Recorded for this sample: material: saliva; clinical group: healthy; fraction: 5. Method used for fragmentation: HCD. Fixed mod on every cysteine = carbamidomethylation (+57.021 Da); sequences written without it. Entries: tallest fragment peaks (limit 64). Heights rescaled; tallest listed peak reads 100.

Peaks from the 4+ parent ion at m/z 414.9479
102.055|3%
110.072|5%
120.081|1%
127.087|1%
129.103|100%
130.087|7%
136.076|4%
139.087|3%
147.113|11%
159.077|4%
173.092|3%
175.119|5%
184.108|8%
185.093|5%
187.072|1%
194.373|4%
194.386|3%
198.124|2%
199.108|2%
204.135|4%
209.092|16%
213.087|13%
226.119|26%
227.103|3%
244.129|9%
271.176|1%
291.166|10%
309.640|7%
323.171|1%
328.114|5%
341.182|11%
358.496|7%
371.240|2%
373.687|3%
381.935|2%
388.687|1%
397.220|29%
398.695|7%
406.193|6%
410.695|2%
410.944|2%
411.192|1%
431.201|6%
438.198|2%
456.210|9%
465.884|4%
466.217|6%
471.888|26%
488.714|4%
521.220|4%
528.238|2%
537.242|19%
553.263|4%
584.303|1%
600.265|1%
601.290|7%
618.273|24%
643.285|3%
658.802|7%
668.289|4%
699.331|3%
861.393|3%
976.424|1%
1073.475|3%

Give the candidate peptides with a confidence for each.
{"DKPDKPDDKPDDSGK": "99%"}

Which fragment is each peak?
129.103: y1-H2O | 130.087: y1-NH3 | 147.113: y1 | 185.093: int PD-CO | 204.135: y2 | 213.087: int PD | 226.119: b2-H2O | 227.103: b2-NH3 | 244.129: b2 | 291.166: y3 | 309.640: y6++ | 323.171: b3-H2O | 328.114: int PDD | 341.182: b3 | 358.496: y10+++ | 373.687: y7++ | 398.695: b7++ | 406.193: y4 | 410.695: p-NH3++++ | 410.944: p-NH3++++ isotope | 411.192: p-NH3++++ 2nd isotope | 431.201: y8++ | 438.198: b4-H2O | 456.210: b4 | 471.888: y13+++ | 488.714: y9++ | 521.220: y5 | 528.238: y10-H2O++ | 537.242: y10++ | 553.263: int PDKPD | 584.303: b5 | 600.265: y6-H2O | 601.290: y11++ | 618.273: y6 | 658.802: y12++ | 668.289: int PDKPDD | 861.393: y8 | 976.424: y9 | 1073.475: y10

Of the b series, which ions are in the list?
b2, b3, b4, b5 and b7.

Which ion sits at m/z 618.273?
Peak at m/z 618.273, assigned y6: the last 6 residues (PDDSGK), charge 1+.

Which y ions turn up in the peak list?
y1, y2, y3, y4, y5, y6, y7, y8, y9, y10, y11, y12 and y13.